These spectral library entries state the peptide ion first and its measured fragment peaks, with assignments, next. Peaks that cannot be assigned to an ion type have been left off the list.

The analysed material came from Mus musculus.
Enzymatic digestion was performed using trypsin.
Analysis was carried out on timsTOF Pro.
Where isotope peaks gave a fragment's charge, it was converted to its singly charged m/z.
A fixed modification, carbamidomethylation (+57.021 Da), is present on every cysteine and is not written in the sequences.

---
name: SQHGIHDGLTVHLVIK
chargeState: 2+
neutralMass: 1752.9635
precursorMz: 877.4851
masses: [472.347, 523.259, 660.321, 979.625, 1254.630, 1282.623, 1395.707, 1494.775, 1538.878, 1607.860, 1753.965]
heights: [15, 22, 21, 17, 13, 55, 79, 79, 41, 65, 999]
ann: ["y4", "b5", "b6", "y9", "a12", "b12", "b13", "b14", "y14", "b15", "prec"]
ID confidence: 99%

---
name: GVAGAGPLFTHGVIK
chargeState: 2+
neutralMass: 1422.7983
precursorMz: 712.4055
masses: [285.152, 328.196, 356.191, 385.216, 413.210, 416.283, 553.343, 653.337, 654.391, 752.406, 801.461, 914.545, 1008.527, 1011.595, 1068.617, 1139.652, 1164.609, 1196.673, 1249.698, 1267.711, 1366.787, 1423.802]
heights: [90, 167, 58, 69, 40, 90, 136, 73, 266, 120, 399, 81, 50, 658, 999, 251, 31, 489, 115, 699, 38, 587]
ann: ["b4", "a5", "b5", "a6", "b6", "y4", "y5", "internal-PLFTHG", "y6", "b9-H2O", "y7", "y8", "b11", "y9", "y10", "y11", "b13", "y12", "y13-H2O", "y13", "y14", "prec"]
ID confidence: 99%

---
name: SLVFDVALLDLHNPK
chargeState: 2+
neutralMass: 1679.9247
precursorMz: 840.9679
masses: [251.148, 300.190, 358.207, 362.170, 461.240, 475.253, 495.264, 544.278, 562.286, 608.351, 643.344, 661.353, 714.375, 723.377, 732.397, 836.460, 845.475, 949.543, 1020.581, 1119.651, 1234.676, 1381.743, 1480.812, 1680.926]
heights: [48, 236, 182, 222, 58, 104, 141, 182, 451, 265, 69, 211, 98, 388, 163, 725, 93, 596, 730, 251, 186, 660, 299, 999]
ann: ["internal-LH", "b3", "y3", "internal-VFD", "internal-VFDV", "internal-LVFD", "y4", "b5-H2O", "b5", "y5", "b6-H2O", "b6", "b7-H2O", "y6", "b7", "y7", "b8", "y8", "y9", "y10", "y11", "y12", "y13", "prec"]
ID confidence: 99%